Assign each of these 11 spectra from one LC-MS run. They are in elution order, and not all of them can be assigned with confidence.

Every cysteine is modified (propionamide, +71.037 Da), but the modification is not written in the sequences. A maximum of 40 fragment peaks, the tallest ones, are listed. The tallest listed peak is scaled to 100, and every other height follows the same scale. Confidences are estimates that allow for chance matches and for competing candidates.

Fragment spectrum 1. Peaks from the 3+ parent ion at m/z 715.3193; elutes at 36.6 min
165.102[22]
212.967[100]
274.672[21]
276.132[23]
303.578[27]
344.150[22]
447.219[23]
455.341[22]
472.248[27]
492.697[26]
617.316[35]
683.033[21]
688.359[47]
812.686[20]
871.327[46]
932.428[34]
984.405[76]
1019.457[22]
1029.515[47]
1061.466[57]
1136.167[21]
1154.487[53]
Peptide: PSHEM(ox)TDGLVEDEAGINGEK, probability 85%
Assignments: 984.405 [b9] | 1061.466 [y10] | 688.359 [y7] | 871.327 [b8] | 617.316 [y6] | 932.428 [y9] | 447.219 [y4]

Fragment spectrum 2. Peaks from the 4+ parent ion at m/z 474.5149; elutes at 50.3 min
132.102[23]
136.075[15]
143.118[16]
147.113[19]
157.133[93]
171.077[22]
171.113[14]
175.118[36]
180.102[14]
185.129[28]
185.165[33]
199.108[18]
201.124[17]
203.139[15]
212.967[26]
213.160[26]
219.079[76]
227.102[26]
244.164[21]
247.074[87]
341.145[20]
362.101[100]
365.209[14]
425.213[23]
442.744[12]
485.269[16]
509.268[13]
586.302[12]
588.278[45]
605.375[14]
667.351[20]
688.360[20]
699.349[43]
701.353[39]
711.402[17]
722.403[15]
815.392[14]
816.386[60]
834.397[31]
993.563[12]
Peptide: AIALKPENPM(ox)AHFLLGR picked at isotope +1, probability 75%
Assignments: 157.133 [a2] | 699.349 [y12^2] | 175.118 [y1] | 185.129 [b2] | 667.351 [y12-CH4SO^2] | 341.145 [int(PEN)] | 605.375 [y5] | 509.268 [y13^3] | 993.563 [y9-CH4SO] | 586.302 [y10^2]

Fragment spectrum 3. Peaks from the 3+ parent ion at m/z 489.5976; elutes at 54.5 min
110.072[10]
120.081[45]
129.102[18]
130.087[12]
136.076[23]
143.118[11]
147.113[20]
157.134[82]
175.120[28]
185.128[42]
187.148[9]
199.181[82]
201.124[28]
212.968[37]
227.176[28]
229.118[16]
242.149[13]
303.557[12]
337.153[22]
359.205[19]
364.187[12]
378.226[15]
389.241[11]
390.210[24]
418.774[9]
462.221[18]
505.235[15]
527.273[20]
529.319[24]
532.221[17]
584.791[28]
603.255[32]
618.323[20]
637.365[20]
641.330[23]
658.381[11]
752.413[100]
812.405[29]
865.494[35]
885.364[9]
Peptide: ALLDLQGHLDGASR picked at isotope +1, probability 99%
Assignments: 157.134 [a2] | 185.128 [b2] | 812.405 [y8] | 584.791 [y11^2] | 175.120 [y1] | 390.210 [y4] | 641.330 [y12^2] | 618.323 [y6] | 527.273 [y10^2] | 637.365 [b6-NH3] | 462.221 [y9-NH3^2] | 505.235 [y5] | 110.072 [H immonium]

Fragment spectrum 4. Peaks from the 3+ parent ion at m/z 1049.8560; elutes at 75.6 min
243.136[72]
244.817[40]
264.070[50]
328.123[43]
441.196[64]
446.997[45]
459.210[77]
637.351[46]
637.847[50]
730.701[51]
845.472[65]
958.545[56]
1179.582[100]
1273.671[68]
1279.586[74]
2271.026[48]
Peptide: LSEENVTDNEKECVIVWEKKPTVEEK picked at isotope +1, probability 50%
Assignments: 459.210 [b4] | 1273.671 [y10] | 441.196 [b4-H2O] | 958.545 [y8] | 637.847 [y10^2 isotope] | 637.351 [y10^2]

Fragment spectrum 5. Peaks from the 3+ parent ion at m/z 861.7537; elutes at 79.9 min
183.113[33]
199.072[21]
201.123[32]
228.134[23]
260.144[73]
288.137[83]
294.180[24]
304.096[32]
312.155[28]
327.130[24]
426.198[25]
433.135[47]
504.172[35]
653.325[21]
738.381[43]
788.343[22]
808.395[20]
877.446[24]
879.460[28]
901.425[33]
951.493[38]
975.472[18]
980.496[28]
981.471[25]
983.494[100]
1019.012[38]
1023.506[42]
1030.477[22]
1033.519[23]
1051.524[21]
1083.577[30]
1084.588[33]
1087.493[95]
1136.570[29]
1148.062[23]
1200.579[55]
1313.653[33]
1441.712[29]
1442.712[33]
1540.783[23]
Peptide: ICEEAPDNVVQLLGELM(ox)NQSHR picked at isotope +1, probability 95%
Assignments: 983.494 [y17^2] | 1087.493 [y9] | 288.137 [b2] | 260.144 [a2] | 1200.579 [y10] | 433.135 [int(CEE)] | 951.493 [y17-CH4SO^2] | 1019.012 [y18^2] | 504.172 [int(CEEA)] | 1442.712 [y12 isotope] | 1313.653 [y11] | 901.425 [y7] | 304.096 [int(CE)] | 1441.712 [y12] | 312.155 [y5-H2O^2] | 426.198 [int(PDNV)] | 327.130 [int(PDN)] | 877.446 [y15^2] | 1540.783 [y13] | 228.134 [int(VQ)] | 1148.062 [y20^2] | 788.343 [y6] | 1030.477 [y8] | 653.325 [int(PDNVVQ)]

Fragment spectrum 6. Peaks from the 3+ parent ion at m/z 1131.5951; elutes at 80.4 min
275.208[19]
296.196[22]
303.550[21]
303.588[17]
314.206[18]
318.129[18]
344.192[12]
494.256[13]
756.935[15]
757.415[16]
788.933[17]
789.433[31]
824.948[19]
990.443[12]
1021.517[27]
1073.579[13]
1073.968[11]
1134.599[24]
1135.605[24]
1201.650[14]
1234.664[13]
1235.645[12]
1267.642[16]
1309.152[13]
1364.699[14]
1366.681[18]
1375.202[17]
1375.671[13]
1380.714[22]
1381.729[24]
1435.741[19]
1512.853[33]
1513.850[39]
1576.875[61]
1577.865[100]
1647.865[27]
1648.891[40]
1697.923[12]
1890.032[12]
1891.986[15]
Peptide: IVTESLNTSQYTYEIAPVFVLM(ox)EEEVLKK picked at isotope +3, probability 85%
Assignments: 1577.865 [y13 isotope] | 1576.875 [y13] | 789.433 [y13^2 isotope] | 1021.517 [y8] | 1135.605 [y9 isotope] | 1134.599 [y9] | 296.196 [b3-H2O] | 275.208 [y2] | 318.129 [int(TES)] | 314.206 [b3] | 788.933 [y13^2] | 757.415 [b7] | 756.935 [y13-CH4SO^2] | 1890.032 [y16]

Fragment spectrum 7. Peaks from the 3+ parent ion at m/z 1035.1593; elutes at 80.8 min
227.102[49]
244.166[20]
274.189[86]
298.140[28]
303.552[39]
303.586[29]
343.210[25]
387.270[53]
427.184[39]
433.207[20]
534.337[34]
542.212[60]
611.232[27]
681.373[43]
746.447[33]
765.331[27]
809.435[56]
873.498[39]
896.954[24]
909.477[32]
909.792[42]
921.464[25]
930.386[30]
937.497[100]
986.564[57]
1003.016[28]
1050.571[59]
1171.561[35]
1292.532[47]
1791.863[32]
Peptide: TNPFGETEDATFPEAEDSLLQQM(ox)FIVR picked at isotope +2, probability 90%
Assignments: 937.497 [y7] | 274.189 [y2] | 1050.571 [y8] | 809.435 [y6] | 387.270 [y3] | 227.102 [int(PE)] | 1292.532 [b12-H2O] | 681.373 [y5] | 427.184 [int(PEAE)] | 534.337 [y4] | 1791.863 [y15] | 298.140 [int(PEA)]

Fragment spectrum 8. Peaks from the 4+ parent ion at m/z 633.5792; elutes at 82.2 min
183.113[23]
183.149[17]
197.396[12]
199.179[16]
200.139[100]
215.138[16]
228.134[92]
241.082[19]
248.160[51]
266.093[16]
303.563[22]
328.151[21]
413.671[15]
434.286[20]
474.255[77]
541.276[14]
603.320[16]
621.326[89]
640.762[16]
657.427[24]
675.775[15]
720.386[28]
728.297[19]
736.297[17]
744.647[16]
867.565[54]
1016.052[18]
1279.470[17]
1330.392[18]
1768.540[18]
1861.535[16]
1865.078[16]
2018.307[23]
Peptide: EELDSLM(ox)TDETVANVPILILGNK picked at isotope +1, probability 60%
Assignments: 867.565 [y8] | 657.427 [y6] | 434.286 [y8^2] | 241.082 [b2-H2O]

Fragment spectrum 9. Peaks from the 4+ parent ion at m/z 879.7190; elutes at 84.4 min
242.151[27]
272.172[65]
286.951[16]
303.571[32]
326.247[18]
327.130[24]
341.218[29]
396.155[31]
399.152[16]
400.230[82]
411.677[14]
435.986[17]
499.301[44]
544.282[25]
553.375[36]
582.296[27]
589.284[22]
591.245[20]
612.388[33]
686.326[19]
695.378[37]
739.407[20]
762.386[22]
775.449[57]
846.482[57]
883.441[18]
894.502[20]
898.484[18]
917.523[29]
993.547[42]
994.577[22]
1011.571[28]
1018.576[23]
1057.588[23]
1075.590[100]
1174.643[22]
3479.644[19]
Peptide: VLQLVEDTLPDNSILVVDGGDFVGTAAYLVQPR picked at isotope +2, probability 85%
Assignments: 1075.590 [y10] | 400.230 [y3] | 272.172 [y2] | 775.449 [y6] | 846.482 [y7] | 499.301 [y4] | 993.547 [b9-H2O] | 553.375 [b5] | 612.388 [y5] | 917.523 [y8] | 341.218 [b3] | 1011.571 [b9] | 242.151 [int(LQ)] | 327.130 [int(PDN)] | 1057.588 [y10-H2O] | 1018.576 [y9] | 1174.643 [y11] | 326.247 [int(ILV)] | 898.484 [b8]

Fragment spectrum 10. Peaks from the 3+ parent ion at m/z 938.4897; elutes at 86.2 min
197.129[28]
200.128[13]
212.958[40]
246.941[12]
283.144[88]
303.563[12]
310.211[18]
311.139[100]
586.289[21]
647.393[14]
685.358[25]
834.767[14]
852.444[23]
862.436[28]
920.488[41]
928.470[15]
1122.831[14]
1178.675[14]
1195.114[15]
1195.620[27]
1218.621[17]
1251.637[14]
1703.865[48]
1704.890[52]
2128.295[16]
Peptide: YFLPVIEM(ox)VPQFLENLTDEELKK picked at isotope +2, probability 55%
Assignments: 311.139 [b2] | 283.144 [a2] | 1704.890 [b14-H2O] | 1703.865 [y14] | 197.129 [int(PV)] | 685.358 [int(PVIEM(ox)V)] | 852.444 [y14^2] | 586.289 [int(PVIEM(ox))] | 310.211 [int(LPV)] | 1218.621 [y10]

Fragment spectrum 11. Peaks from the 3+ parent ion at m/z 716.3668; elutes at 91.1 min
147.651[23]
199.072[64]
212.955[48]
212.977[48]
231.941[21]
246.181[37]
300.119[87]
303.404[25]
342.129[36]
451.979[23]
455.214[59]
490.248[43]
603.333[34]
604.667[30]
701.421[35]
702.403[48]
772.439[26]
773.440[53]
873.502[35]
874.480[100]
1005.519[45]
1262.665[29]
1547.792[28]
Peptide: DTTPDELLSAVMTAVLQ(deam)DVK, probability 90%
Assignments: 874.480 [y8] | 300.119 [b3-H2O] | 199.072 [b2-H2O] | 455.214 [int(PDEL)] | 773.440 [y7] | 702.403 [y6] | 1005.519 [y9] | 490.248 [y4] | 246.181 [y2] | 342.129 [int(PDE)] | 603.333 [y5] | 1262.665 [y12]

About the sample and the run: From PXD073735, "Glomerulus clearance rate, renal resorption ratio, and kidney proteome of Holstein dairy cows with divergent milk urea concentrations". Sample: Bos taurus. Sample conditions: strain: German Holstein; material: kidney cortex and medulla; medium: total mixed ration, 15% crude protein. Proteins were proteolysed with trypsin. Acquisition was done on Q Exactive HF.